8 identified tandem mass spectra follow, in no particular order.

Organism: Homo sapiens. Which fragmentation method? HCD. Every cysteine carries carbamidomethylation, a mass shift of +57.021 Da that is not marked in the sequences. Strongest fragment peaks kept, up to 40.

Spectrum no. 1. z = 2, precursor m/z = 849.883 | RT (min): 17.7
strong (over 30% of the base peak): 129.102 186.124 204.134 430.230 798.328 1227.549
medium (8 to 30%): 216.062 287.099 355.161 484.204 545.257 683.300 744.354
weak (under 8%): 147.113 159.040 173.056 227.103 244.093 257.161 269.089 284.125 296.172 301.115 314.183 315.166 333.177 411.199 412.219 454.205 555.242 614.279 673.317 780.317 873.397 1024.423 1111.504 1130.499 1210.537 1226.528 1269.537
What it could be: {"[Carbamyl]-DGAGKPGAEEAQDPEGK": "secure"}
Elemental formula: C68H107N21O30; Protein: Chromogranin-A (CHGA, P10645); Location: 278-294; Species: Homo sapiens
Identified fragments: [(147.113, "y1"), (204.134, "y2"), (333.177, "y3"), (430.230, "y4"), (545.257, "y5"), (673.317, "y6"), (744.354, "y7"), (873.397, "y8"), (1130.499, "y11"), (1227.549, "y12"), (614.279, "y12²⁺"), (159.040, "b1"), (216.062, "b2"), (287.099, "b3"), (1269.537, "b13"), (129.102, "y1-H2O"), (186.124, "y2-H2O"), (315.166, "y3-H2O"), (412.219, "y4-H2O"), (269.089, "b3-H2O"), (454.205, "b5-H2O"), (227.103, "int PE"), (244.093, "int QD"), (257.161, "int AGK"), (284.125, "int PEG"), (314.183, "int GAGK"), (355.161, "int PGAE"), (484.204, "int PGAEE"), (555.242, "int PGAEEA")]

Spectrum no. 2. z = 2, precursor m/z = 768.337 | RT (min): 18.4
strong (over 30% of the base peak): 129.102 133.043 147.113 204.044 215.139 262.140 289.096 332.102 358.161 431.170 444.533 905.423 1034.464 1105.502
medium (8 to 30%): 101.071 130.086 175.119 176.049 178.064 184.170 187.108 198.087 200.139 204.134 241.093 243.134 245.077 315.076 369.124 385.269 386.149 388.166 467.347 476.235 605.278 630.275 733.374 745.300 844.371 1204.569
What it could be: {"[Carbamyl]-CQVAEGDKEDVDK": "secure"}
Elemental formula: C60H98N18O27S; Protein: Aldehyde dehydrogenase, mitochondrial (ALDH2, P05091); Location: 66-78; Species: Homo sapiens
Identified fragments: [(147.113, "y1"), (262.140, "y2"), (476.235, "y4"), (605.278, "y5"), (733.374, "y6"), (905.423, "y8"), (1034.464, "y9"), (1105.502, "y10"), (1204.569, "y11"), (204.044, "b1"), (332.102, "b2"), (431.170, "b3"), (129.102, "y1-H2O"), (130.086, "y1-NH3"), (315.076, "b2-NH3"), (176.049, "a1"), (245.077, "int ED"), (101.071, "imm(Q)"), (133.043, "imm(C(cam))")]

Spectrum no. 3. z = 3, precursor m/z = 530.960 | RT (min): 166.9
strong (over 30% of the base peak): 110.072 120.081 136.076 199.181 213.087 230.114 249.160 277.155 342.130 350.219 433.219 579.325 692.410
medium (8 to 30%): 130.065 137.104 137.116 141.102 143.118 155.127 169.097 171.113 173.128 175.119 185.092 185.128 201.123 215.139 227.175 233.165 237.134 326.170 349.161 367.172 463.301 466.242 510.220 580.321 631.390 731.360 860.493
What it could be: {"YILPDEPAIIVHPN": "secure"}
Elemental formula: C75H115N17O21; Protein: Cell division cycle and apoptosis regulator protein 1 (CCAR1, Q8IX12); Location: 721-734; Species: Homo sapiens
Identified fragments: [(230.114, "y2"), (367.172, "y3"), (466.242, "y4"), (579.325, "y5"), (692.410, "y6"), (860.493, "y8"), (277.155, "b2"), (731.360, "b6"), (213.087, "y2-NH3"), (349.161, "y3-H2O"), (249.160, "a2"), (141.102, "int PA-CO"), (169.097, "int PA"), (185.128, "int AI"), (199.181, "int IL-CO"), (227.175, "int IL"), (237.134, "int VH"), (326.170, "int LPD"), (342.130, "int PDE"), (350.219, "int IVH"), (463.301, "int IIVH"), (510.220, "int PDEPA"), (631.390, "int PAIIVH"), (110.072, "imm(H)"), (136.076, "imm(Y)")]

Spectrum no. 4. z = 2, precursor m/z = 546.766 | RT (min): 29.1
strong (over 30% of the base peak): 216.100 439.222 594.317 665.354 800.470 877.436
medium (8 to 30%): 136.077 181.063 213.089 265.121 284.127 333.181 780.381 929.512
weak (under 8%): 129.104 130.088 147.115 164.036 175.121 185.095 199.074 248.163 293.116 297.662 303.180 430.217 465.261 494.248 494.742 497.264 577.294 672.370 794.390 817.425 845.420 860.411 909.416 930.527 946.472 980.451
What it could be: {"SQPDAPGHQR": "secure"}
Elemental formula: C44H69N17O16; Protein: Vascular endothelial growth factor B (VEGFB, P49765); Location: 24-33; Species: Homo sapiens
Identified fragments: [(175.121, "y1"), (303.180, "y2"), (497.264, "y4"), (594.317, "y5"), (297.662, "y5²⁺"), (665.354, "y6"), (333.181, "y6²⁺"), (780.381, "y7"), (877.436, "y8"), (439.222, "y8²⁺"), (216.100, "b2"), (577.294, "y5-NH3"), (860.411, "y8-NH3"), (430.217, "y8-H2O²⁺"), (494.248, "y9-H2O²⁺"), (494.742, "y9-NH3²⁺"), (199.074, "b2-NH3"), (185.095, "int PD-CO"), (213.089, "int PD"), (284.127, "int PDA")]

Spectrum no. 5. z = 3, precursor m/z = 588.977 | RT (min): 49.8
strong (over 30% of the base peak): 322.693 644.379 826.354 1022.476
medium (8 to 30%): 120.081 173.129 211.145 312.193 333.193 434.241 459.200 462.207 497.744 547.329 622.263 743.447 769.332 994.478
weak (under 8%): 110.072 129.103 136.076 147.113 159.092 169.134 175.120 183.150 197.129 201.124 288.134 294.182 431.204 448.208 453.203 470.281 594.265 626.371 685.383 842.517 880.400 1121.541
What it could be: {"SSFHYFGPVVPLTWK": "secure"}
Elemental formula: C88H121N19O20; Protein: Galactosylceramide sulfotransferase (GAL3ST1, Q99999); Location: 172-186; Species: Homo sapiens
Identified fragments: [(147.113, "y1"), (333.193, "y2"), (434.241, "y3"), (547.329, "y4"), (644.379, "y5"), (322.693, "y5²⁺"), (743.447, "y6"), (842.517, "y7"), (459.200, "b4"), (622.263, "b5"), (769.332, "b6"), (826.354, "b7"), (462.207, "b8²⁺"), (1022.476, "b9"), (1121.541, "b10"), (129.103, "y1-H2O"), (626.371, "y5-H2O"), (453.203, "b8-H2O²⁺"), (431.204, "a4"), (594.265, "a5"), (994.478, "a9"), (169.134, "int PV-CO"), (183.150, "int PL-CO"), (197.129, "int PV"), (211.145, "int PL"), (288.134, "int TW"), (294.182, "int PLT-H2O"), (312.193, "int PLT"), (110.072, "imm(H)"), (120.081, "imm(F)"), (136.076, "imm(Y)"), (159.092, "imm(W)")]

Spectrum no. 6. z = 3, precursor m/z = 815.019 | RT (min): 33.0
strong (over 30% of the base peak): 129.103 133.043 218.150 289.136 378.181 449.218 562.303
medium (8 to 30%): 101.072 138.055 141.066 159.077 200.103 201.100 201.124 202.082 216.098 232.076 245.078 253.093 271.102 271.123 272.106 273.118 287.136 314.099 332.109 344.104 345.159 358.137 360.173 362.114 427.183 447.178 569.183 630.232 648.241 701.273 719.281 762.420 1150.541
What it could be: {"GGSCSQAASSNSAQGSDESLIACKA": "probable"}
Elemental formula: C93H155N31O42S2
Identified fragments: [(218.150, "y2"), (378.181, "y3"), (449.218, "y4"), (562.303, "y5"), (762.420, "y7"), (1150.541, "y11"), (202.082, "b3"), (362.114, "b4"), (648.241, "b7"), (719.281, "b8"), (201.124, "y2-NH3"), (360.173, "y3-H2O"), (344.104, "b4-H2O"), (630.232, "b7-H2O"), (701.273, "b8-H2O"), (141.066, "int AS-H2O"), (159.077, "int AS"), (200.103, "int QA"), (216.098, "int SQ"), (232.076, "int AC"), (245.078, "int DE"), (273.118, "int NSA"), (287.136, "int SQA"), (289.136, "int CK"), (314.099, "int SDE-H2O"), (332.109, "int SDE"), (345.159, "int IAC"), (101.072, "imm(Q)"), (133.043, "imm(C(cam))")]

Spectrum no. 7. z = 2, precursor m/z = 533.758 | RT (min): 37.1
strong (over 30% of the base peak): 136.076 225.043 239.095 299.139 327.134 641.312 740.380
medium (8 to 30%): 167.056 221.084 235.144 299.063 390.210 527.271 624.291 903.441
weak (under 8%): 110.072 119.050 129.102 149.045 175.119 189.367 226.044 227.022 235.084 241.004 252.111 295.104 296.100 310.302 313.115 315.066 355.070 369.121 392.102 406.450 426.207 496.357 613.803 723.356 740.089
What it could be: {"YYVNHNTR": "secure"}
Elemental formula: C47H67N15O14; Protein: NEDD4-like E3 ubiquitin-protein ligase WWP2 (WWP2, O00308); Location: 421-428; Species: Homo sapiens
Identified fragments: [(175.119, "y1"), (390.210, "y3"), (527.271, "y4"), (641.312, "y5"), (740.380, "y6"), (903.441, "y7"), (327.134, "b2"), (426.207, "b3"), (624.291, "y5-NH3"), (723.356, "y6-NH3"), (299.139, "a2"), (252.111, "int NH"), (110.072, "imm(H)"), (136.076, "imm(Y)")]

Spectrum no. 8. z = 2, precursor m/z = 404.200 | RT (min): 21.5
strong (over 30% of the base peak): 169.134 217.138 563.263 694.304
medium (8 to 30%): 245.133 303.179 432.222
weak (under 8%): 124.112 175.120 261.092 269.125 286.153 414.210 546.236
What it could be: {"LMMEQR": "probable"}
Elemental formula: C32H58N10O10S2
Identified fragments: [(175.120, "y1"), (303.179, "y2"), (432.222, "y3"), (563.263, "y4"), (694.304, "y5"), (245.133, "b2"), (286.153, "y2-NH3"), (414.210, "y3-H2O"), (546.236, "y4-NH3"), (217.138, "a2"), (261.092, "int ME")]